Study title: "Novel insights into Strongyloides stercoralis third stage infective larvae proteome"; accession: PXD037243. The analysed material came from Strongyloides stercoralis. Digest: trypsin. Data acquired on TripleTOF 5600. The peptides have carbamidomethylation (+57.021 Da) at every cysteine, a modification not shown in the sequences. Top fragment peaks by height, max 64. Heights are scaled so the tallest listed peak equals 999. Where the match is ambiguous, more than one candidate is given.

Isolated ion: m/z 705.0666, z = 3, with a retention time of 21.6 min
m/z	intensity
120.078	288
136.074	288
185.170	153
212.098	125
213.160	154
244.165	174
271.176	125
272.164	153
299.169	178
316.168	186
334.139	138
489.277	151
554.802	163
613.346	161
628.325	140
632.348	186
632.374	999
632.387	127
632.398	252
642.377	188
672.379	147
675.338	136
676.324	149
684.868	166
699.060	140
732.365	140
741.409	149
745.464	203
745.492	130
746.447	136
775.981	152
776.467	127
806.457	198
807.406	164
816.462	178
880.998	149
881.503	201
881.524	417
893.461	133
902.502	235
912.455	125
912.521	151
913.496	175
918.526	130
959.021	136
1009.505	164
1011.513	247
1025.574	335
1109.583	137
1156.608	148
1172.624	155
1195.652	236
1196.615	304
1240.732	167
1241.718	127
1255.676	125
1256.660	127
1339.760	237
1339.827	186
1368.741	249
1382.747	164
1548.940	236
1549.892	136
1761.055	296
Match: VPIFLGHGTADFLLPFAIGK (prob. 90%)
Modifications: none
Molecular formula: C104H157N23O24
Calculated monoisotopic mass: 2112.1772 Da
Matched intensity: 26%
Backbone bonds with an ion: 6 of 19
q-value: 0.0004
Neutral mass: 2112.178 Da
Order not fixed by the main ion series: V1-P2, F4-D11, P15-K20
Fragment ions: 120.078 = immonium F, 334.139 = internal ADF, 554.802 = b11++, 628.325 = b12++, 632.374 = y6+, 684.868 = b13++, 699.060 = prec-H2O+++, 741.409 = b14++, 745.464 = y7+, 746.447 = b7-H2O+, 902.502 = y17++, 959.021 = y18++, 1368.741 = b13+